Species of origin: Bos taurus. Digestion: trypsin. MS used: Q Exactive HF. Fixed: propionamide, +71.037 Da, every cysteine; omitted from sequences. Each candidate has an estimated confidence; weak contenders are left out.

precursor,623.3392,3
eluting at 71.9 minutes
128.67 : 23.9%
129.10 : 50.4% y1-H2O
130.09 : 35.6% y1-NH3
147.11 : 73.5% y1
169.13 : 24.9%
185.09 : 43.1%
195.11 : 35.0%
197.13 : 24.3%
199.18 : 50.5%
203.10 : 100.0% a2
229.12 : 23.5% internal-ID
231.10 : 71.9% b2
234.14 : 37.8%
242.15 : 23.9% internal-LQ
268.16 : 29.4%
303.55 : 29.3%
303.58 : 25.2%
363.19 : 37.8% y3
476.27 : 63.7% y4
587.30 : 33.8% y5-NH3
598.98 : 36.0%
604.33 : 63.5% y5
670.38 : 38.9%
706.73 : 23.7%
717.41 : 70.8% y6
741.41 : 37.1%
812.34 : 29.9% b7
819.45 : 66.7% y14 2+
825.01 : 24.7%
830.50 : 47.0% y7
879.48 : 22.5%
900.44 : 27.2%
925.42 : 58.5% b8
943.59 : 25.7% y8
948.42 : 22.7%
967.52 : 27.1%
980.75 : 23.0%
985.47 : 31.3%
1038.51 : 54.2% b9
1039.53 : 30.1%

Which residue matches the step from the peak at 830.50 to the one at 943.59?
The distance between the peaks is 113.09, which fits the residue mass of leucine or isoleucine (L/I), 113.08.

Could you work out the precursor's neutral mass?
Taking the proton mass 1.00728 off the m/z and then multiplying by 3 gives 1866.996 Da.

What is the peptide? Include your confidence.
TETIDHDLLLLQLSEK, probability 99%

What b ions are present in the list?
b2, b7, b8 and b9.

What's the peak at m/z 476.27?
m/z 476.27 is assigned as y4, that is, the last 4 residues (LSEK), charge 1+.